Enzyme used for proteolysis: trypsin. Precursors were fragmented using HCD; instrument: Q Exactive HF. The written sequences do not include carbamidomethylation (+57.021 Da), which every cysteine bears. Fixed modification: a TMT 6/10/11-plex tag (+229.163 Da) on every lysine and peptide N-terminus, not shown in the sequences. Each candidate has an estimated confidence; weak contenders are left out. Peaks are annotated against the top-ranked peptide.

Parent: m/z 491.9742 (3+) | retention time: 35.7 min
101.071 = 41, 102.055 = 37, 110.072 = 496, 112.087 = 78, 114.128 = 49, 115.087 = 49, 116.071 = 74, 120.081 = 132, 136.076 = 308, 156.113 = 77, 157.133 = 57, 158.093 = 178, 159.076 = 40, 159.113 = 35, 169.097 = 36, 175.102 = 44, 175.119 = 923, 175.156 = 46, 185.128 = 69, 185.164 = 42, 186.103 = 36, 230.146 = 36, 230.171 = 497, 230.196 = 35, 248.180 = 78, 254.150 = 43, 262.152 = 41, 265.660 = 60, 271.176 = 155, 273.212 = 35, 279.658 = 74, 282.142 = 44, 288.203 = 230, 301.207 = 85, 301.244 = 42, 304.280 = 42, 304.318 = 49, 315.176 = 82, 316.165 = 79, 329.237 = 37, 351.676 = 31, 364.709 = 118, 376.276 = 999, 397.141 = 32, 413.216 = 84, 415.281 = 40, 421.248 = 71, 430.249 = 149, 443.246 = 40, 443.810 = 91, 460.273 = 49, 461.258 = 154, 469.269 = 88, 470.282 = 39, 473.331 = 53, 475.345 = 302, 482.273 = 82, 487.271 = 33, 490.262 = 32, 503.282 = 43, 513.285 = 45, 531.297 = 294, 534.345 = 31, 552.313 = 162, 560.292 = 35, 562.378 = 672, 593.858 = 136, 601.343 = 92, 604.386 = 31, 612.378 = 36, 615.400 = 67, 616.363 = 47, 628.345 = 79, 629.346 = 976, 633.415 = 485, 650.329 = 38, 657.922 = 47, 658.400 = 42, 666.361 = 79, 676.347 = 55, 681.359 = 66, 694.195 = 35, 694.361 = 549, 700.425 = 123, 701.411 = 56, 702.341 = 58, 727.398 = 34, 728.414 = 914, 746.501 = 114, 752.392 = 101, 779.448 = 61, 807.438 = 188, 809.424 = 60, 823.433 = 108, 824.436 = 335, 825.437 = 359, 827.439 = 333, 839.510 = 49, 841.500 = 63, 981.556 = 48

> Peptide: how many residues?
11 amino acid residues.

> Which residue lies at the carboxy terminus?
K = lysine.

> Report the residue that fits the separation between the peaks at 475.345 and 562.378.
Taking the difference yields 87.033, in agreement with serine (S), residue mass 87.032.

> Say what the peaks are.
y1 +K: 376.276
y2 +V: 475.345
y3 +S: 562.378
y4 +A: 633.415
y5 +L: 746.501
b3 +SGS: 461.258
b5 +PA: 629.346
b6 +V: 728.414
b7 +L: 841.500
y4-H2O: 615.400
b3-H2O: 443.246
b9-H2O: 981.556
a6: 700.425
tag ion: 230.171

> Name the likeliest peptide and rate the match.
SGSPAVLASVK
Assignment confidence: 0.99